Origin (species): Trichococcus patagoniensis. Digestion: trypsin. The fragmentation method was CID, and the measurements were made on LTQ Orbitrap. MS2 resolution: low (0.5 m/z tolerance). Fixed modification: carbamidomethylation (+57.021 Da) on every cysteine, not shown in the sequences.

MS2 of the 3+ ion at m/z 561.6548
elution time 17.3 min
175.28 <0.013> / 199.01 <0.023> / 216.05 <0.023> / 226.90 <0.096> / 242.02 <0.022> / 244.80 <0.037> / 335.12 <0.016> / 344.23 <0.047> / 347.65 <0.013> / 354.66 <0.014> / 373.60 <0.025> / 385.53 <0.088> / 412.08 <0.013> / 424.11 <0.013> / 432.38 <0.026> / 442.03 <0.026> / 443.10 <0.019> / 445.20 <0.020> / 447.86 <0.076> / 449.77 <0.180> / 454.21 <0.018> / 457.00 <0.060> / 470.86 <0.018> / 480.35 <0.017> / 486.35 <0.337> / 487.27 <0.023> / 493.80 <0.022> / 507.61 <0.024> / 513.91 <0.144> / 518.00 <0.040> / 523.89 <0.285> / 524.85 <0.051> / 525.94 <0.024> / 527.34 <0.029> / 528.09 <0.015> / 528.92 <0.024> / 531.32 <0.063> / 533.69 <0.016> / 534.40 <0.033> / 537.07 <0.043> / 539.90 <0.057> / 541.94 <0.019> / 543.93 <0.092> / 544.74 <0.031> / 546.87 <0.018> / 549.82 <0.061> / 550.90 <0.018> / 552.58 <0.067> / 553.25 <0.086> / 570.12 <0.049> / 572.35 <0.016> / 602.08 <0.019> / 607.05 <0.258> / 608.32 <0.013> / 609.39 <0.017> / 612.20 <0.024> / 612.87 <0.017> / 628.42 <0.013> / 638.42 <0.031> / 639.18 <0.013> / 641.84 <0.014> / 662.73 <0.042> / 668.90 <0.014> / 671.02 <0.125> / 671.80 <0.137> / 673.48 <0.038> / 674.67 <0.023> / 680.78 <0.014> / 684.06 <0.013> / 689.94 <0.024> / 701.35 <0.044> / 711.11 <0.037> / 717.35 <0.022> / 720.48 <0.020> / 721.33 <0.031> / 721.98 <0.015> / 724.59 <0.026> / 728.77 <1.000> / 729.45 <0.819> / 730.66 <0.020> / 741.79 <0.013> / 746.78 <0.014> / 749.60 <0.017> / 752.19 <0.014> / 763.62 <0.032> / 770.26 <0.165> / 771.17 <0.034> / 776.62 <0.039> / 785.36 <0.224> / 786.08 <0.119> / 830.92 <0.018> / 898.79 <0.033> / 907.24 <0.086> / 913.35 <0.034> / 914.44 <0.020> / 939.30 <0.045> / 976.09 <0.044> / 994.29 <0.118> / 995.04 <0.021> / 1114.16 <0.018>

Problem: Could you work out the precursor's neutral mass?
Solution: Neutral mass = 3 × (m/z − 1.00728) = 1681.943 Da.

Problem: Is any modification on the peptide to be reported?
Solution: No, there is none to report.

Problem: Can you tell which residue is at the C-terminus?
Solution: Arginine, i.e. R.

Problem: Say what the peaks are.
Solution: y12^2 = 728.77, y12^3 = 486.35, y13^3 = 523.89, y10^2 = 607.05, b7 or y13^2 = 785.36, y7^2 = 449.77, y6 = 770.26, y8^2 = 513.91, y11^2 = 671.80, b2 = 226.90, y6^2 = 385.53, b5 = 570.12, b8 = 913.35, y6+i = 771.17, a2 = 199.01, b8+i = 914.44

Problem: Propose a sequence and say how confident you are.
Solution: ILDEVSKKPQIQER (confidence 0.99)

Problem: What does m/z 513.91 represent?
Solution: m/z 513.91 is y8^2: the last 8 residues (KKPQIQER), charge 2+.

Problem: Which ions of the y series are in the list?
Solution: y6, y7, y8, y10, y11, y12 and y13.

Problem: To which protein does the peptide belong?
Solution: GTP cyclohydrolase 1 (folE, A0A2T5IQW0), residues 106 to 119.

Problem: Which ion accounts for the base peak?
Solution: The m/z 728.77 peak is y12^2, meaning the last 12 residues (DEVSKKPQIQER), charge 2+.